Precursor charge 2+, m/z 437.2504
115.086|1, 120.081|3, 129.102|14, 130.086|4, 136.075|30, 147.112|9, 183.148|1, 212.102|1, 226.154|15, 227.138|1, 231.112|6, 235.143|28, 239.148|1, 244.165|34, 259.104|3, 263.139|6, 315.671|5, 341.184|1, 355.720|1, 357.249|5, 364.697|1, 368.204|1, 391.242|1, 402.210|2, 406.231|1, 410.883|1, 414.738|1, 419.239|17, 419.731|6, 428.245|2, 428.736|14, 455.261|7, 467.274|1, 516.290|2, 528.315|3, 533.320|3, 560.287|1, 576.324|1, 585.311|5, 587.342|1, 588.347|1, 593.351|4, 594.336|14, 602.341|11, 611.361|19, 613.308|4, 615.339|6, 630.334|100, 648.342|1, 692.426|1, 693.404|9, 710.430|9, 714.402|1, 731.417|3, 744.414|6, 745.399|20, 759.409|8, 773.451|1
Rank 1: YVRPNPK [99%]
Monoisotopic mass: 872.4868 Da | Matched intensity: 79% | Organism: Homo sapiens | Observed mass: 872.486 Da
Peaks accounted for:
147.112: y1
244.165: y2
455.261: y4
611.361: y5
710.430: y6
355.720: y6++
263.139: b2
419.239: b3
516.290: b4
630.334: b5
315.671: b5++
129.102: y1-H2O
130.086: y1-NH3
226.154: y2-H2O
227.138: y2-NH3
341.184: y3-NH3
594.336: y5-NH3
693.404: y6-NH3
402.210: b3-NH3
613.308: b5-NH3
235.143: a2
391.242: a3
602.341: a5
428.245: p-H2O++
428.736: p-NH3++
212.102: int. PN
368.204: int. RPN
467.274: int. VRPN
136.075: imm(Y)

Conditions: The sample analysed here came from Homo sapiens. Fragmentation mode: HCD.